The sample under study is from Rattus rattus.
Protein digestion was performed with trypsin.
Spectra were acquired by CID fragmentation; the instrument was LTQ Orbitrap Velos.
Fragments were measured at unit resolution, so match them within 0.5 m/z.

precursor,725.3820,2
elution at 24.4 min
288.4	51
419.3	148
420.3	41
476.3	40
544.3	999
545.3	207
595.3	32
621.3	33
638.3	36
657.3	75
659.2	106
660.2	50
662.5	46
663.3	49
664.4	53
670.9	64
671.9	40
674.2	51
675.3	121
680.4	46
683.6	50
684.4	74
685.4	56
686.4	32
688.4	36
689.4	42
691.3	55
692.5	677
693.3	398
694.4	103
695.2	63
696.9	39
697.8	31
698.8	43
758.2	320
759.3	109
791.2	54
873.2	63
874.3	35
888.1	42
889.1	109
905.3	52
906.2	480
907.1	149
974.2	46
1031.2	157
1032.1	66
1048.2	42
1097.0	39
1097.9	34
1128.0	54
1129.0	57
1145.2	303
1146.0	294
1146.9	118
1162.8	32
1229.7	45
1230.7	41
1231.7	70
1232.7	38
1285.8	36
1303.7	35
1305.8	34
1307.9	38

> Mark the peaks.
544.3: y5; 692.5: b4; 906.2: b6; 693.3: b4 13C; 758.2: y7; 545.3: y5 13C; 1031.2: y10; 907.1: b6 13C; 419.3: b1; 675.3: b4-NH3; 889.1: b6-NH3; 759.3: y7 13C; 659.2: y6; 1032.1: y10 13C; 873.2: y8; 791.2: b5; 664.4: a4; 674.2: b4-H2O; 660.2: y6 13C; 420.3: b1 13C; 476.3: b2; 874.3: y8 13C

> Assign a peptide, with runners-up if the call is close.
(itraq8)-NGTDVDAANLR [99%]

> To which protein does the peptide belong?
Caspase-3 (Casp3, P55213, Rattus norvegicus), residues 65 to 75.

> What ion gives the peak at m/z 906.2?
It is b6 at m/z 906.2: the first 6 residues (NGTDVD), charge 1+.

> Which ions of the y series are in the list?
y5, y6, y7, y8 and y10.

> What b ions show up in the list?
b1, b2, b4, b5 and b6.